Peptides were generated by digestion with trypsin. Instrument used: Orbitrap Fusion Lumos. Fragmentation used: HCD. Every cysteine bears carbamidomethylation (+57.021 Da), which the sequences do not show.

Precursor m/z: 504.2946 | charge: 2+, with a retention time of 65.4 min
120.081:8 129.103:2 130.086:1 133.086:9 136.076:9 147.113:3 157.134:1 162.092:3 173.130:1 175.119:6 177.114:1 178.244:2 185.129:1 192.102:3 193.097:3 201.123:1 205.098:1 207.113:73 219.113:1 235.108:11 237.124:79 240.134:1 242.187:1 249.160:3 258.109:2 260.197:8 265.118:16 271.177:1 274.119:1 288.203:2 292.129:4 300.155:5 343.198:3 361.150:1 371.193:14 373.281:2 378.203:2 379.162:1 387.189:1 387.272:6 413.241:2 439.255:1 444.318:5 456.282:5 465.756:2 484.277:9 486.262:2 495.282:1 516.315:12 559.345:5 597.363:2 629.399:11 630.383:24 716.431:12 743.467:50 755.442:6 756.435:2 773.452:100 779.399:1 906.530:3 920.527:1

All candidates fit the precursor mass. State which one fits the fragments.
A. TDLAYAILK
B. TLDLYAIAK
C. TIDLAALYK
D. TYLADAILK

D fits best.

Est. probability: 0.99
Ions assigned:
- y1-18, 129.103
- y1-17, 130.086
- immonium Y, 136.076
- y1, 147.113
- a2, 237.124
- y2-18, 242.187
- ADA internal, 258.109
- y2, 260.197
- b2, 265.118
- LAD internal, 300.155
- LADA internal, 371.193
- y3, 373.281
- b3, 378.203
- DAIL internal, 413.241
- y4, 444.318
- precursor-18(2+), 495.282
- y5, 559.345
- y6, 630.383
- y7, 743.467
- y8, 906.530
Further peaks fit a co-eluting peptide: SFGSLEVLR/2 at m/z 504.28, with y1 175.119, b2 235.108, y2 288.203, b3 292.129, b4 379.162, y3 387.272, y4 516.315, y5 629.399, y6 716.431, y7 773.452, y8 920.527